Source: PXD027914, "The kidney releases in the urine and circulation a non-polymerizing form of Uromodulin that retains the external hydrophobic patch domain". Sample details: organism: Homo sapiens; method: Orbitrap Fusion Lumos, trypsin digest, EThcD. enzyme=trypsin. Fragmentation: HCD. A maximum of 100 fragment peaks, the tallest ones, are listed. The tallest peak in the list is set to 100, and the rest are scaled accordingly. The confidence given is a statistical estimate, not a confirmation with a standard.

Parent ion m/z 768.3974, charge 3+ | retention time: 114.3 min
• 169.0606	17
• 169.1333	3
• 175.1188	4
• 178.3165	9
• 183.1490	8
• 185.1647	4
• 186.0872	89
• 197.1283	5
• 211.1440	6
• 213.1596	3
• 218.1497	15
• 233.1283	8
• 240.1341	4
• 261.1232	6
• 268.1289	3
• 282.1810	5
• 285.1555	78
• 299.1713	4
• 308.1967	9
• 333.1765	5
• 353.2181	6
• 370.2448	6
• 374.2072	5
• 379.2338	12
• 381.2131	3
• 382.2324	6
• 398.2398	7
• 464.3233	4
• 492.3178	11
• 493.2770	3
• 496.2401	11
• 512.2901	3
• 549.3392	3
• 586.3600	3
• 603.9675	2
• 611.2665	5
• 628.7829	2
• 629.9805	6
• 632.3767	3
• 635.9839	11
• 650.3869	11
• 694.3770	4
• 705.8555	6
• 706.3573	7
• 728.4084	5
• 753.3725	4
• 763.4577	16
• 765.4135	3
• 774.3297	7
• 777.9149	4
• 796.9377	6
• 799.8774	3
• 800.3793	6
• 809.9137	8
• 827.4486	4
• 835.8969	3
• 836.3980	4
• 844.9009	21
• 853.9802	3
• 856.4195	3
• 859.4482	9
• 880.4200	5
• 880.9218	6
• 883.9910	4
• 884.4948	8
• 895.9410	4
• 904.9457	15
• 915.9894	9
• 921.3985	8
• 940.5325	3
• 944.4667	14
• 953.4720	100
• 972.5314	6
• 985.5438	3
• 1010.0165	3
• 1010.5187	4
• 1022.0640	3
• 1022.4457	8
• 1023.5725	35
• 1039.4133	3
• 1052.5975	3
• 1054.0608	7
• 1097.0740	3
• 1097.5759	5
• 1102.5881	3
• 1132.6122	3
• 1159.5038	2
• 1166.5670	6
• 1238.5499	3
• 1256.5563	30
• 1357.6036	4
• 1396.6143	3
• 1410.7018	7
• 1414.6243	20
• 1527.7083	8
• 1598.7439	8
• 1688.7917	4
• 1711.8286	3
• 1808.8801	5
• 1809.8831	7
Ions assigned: 169.0606 b2-NH3, 183.1490 LP-CO internal, 185.1647 VL-CO internal, 186.0872 b2, 211.1440 LP internal, 213.1596 VL internal, 218.1497 y2, 268.1289 b3-NH3, 282.1810 PIA internal, 285.1555 b3, 308.1967 LPP internal, 333.1765 y3, 370.2448 a4, 379.2338 PPIA internal, 381.2131 b4-NH3, 398.2398 b4, 492.3178 PPIAL internal, 496.2401 y4, 549.3392 PPIALG internal, 611.2665 y5, 628.7829 y10^2, 774.3297 y6, 799.8774 y14^2, 856.4195 y15^2, 895.9410 y16-H2O^2, 904.9457 y16^2, 921.3985 y7, 944.4667 y17-H2O^2, 953.4720 y17^2, 1010.0165 y18^2, 1010.5187 y18^2 M+1, 1022.4457 y8, 1159.5038 y9, 1238.5499 y10-H2O, 1256.5563 y10, 1357.6036 y11, 1396.6143 y12-H2O, 1414.6243 y12, 1527.7083 y13, 1598.7439 y14, 1711.8286 y15, 1808.8801 y16, 1809.8831 y16 M+1
Proposed peptide: GQVLPPIALGTPHTFYDYDAK, 99%
Mods: none | Formula: C108H159N25O31 | Calculated monoisotopic mass: 2302.1634 Da | Bonds covered: 18 of 20 | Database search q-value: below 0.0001 | Observed mass: 2302.170 Da | Order taken from the database: G1-Q2, A20-K21